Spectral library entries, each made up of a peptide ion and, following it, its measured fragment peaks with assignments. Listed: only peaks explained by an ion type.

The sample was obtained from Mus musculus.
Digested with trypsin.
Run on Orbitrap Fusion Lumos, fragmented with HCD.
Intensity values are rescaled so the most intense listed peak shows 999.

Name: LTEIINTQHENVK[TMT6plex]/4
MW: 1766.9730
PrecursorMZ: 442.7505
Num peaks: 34
187.144 99 a2
197.128 433 b2-H2O
203.103 159 TE-CO internal
213.087 51 TE-H2O internal
215.139 220 b2
216.098 41 NT internal
230.170 264 tag ion
231.097 216 TE internal
239.114 32 HE-CO internal
243.134 32 EI internal
249.098 124 HE-H2O internal
267.109 79 HE internal
326.171 357 b3-H2O
344.182 201 b3
363.141 32 HEN-H2O internal
367.172 36 TQH internal
376.276 999 y1
381.152 52 HEN internal
419.735 36 y5-NH3²⁺
428.248 138 y5²⁺
429.271 58 a4
457.266 50 b4
475.344 285 y2
483.272 40 y6-H2O²⁺
483.766 31 y6-NH3²⁺
533.796 35 y7-H2O²⁺
572.361 54 y3-NH3
589.387 339 y3
590.817 31 y8-H2O²⁺
591.310 48 y8-NH3²⁺
700.419 75 y4-H2O
701.404 71 y4-NH3
718.429 399 y4
855.488 176 y5
P(correct): 0.99

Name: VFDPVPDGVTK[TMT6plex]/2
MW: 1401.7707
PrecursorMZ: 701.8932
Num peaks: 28
120.081 78 imm(F)
169.133 201 PV-CO internal
185.092 68 DP-CO internal
197.128 82 PV internal
213.087 143 DP internal
219.149 94 a2
230.170 175 tag ion
247.144 37 b2
263.103 24 FD internal
270.108 65 PDG internal
312.155 81 DPV internal
360.155 27 FDP internal
362.171 86 b3
369.177 41 VPDG internal
376.276 233 y1
423.250 109 y6²⁺
459.224 84 b4
472.784 19 y7²⁺
477.323 321 y2
558.292 17 b5
576.392 53 y3
633.413 412 y4
748.440 212 y5
827.483 57 y6-H2O
845.492 999 y6
944.560 41 y7
1041.614 56 y8
1156.638 20 y9
P(correct): 0.99

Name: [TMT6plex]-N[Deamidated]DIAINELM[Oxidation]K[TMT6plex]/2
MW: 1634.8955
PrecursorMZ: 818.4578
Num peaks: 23
230.170 999 tag ion
345.197 949 b1
376.276 686 y1
459.313 219 y2-CH4SO
460.224 573 b2
545.314 107 a3
572.397 148 y3-CH4SO
573.308 193 b3
616.350 63 a4
644.345 409 b4
701.437 66 y4-CH4SO
729.436 108 a5
757.428 201 b5
815.482 204 y5-CH4SO
871.472 114 b6
928.566 86 y6-CH4SO
972.519 66 a7
999.602 112 y7-CH4SO
1000.514 272 b7
1001.516 321 b7+i
1112.685 69 y8-CH4SO
1113.596 85 b8
1227.713 153 y9-CH4SO
P(correct): 0.99